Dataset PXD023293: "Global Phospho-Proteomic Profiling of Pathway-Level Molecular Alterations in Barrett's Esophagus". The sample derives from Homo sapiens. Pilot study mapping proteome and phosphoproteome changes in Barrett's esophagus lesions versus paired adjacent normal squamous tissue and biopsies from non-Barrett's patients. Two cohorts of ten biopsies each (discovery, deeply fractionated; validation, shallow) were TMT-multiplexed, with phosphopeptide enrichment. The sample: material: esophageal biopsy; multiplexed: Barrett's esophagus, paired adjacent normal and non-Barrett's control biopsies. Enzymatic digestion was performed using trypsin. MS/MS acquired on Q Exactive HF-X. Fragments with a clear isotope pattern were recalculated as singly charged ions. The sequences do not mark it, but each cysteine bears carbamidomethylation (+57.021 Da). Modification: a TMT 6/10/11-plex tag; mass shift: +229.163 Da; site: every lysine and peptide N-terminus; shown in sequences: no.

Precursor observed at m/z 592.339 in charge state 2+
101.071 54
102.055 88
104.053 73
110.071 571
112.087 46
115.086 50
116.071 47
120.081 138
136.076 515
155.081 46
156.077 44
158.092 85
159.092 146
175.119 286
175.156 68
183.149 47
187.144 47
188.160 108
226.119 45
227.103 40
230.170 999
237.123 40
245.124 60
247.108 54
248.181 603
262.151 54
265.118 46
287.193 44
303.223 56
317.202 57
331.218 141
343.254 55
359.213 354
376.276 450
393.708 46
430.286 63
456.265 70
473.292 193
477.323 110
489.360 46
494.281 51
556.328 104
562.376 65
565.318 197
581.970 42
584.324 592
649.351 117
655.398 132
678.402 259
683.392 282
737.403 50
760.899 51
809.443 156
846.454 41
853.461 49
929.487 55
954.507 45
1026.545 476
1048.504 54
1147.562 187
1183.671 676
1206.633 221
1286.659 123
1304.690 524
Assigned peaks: {"175.12": "y1 +R", "262.15": "y2 +S", "853.46": "y7", "331.22": "b1 +T", "494.28": "b2 +Y", "565.32": "b3 +A", "678.40": "b4 +I", "809.44": "b5 +M", "158.09": "y1-NH3", "245.12": "y2-NH3", "303.22": "a1", "1183.67": "precursor", "104.05": "Imm-M", "112.09": "Imm-R-NH3", "136.08": "Imm-Y", "230.17": "whole tag"}
Peptide: TYAIMISR - 99%
PTMs: only the fixed ones; Elemental formula: C50[13C]4H91N12[15N]O14S; Theoretical neutral mass: 1182.6634 Da; Matched intensity: 35%